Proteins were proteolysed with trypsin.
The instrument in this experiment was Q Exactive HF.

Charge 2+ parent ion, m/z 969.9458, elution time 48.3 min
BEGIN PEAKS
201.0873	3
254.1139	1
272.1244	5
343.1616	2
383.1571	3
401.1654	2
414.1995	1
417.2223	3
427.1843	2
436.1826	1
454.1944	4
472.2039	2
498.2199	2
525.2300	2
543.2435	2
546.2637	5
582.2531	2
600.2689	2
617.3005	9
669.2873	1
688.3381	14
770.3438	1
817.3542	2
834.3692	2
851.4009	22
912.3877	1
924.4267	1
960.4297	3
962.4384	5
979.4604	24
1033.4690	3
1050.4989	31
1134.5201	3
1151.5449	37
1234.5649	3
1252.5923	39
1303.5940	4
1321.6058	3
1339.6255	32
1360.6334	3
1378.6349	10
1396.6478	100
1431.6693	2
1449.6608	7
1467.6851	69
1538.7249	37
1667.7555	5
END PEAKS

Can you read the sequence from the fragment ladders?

A neutral mass of 1937.877 Da follows from the precursor at m/z 969.9458 with charge 2+.

y ions in order from the C-terminus, measured from water plus a proton (19.018):
y? 417.2223: +398.2045 = an unassigned stretch
y? 546.2637: +129.0414 = E
y? 617.3005: +71.0368 = A
y? 688.3381: +71.0376 = A
y? 851.4009: +163.0628 = Y
y? 979.4604: +128.0595 = Q
y? 1050.4989: +71.0385 = A
y? 1151.5449: +101.0460 = T
y? 1252.5923: +101.0474 = T
y? 1339.6255: +87.0332 = S
y? 1396.6478: +57.0223 = G
y? 1467.6851: +71.0373 = A
y? 1538.7249: +71.0398 = A
y? 1667.7555: +129.0306 = E
From: last y ion; to: whole peptide (MH+); difference: 271.13 = tentatively D + R, order unknown

From a start of one proton (1.007), the b ions read from the N-terminal end:
b2 201.0873: +200.0800 = tentatively A + E, order unknown
b3 272.1244: +71.0371 = A
b4 401.1654: +129.0410 = E
b5 472.2039: +71.0385 = A
b6 543.2435: +71.0396 = A
b7 600.2689: +57.0254 = G
b? 960.4297: +360.1608 = an unassigned stretch

These steps get as far as <gap 200.0800>AEAAGSTTAQYAAE<gap 398.2045>, leaving the gaps open.

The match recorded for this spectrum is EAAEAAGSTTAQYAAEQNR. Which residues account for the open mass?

200.0800 = EA (calculated 200.080)
398.2045 = QNR (calculated 398.203)
Its calculated mass is 1937.872 Da, and the precursor gives 1937.877.

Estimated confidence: firm, 99%
Explained peaks: 1396.6478 = y13, 1467.6851 = y14, 1252.5923 = y11, 1151.5449 = y10, 1538.7249 = y15, 1339.6255 = y12, 1050.4989 = y9, 979.4604 = y8, 851.4009 = y7, 688.3381 = y6, 1378.6349 = y13-18, 617.3005 = y5, 1449.6608 = y14-18, 272.1244 = b3, 546.2637 = y4, 1667.7555 = y16, 962.4384 = y8-17, 454.1944 = b5-18, 1134.5201 = y10-17, 383.1571 = b4-18, 1033.4690 = y9-17, 417.2223 = y3, 1321.6058 = y12-18, 201.0873 = b2, 960.4297 = b11, 472.2039 = b5, 343.1616 = AAEA internal, 600.2689 = b7, 401.1654 = b4, 525.2300 = b6-18, 543.2435 = b6, 582.2531 = b7-18, 669.2873 = b8-18, 254.1139 = b3-18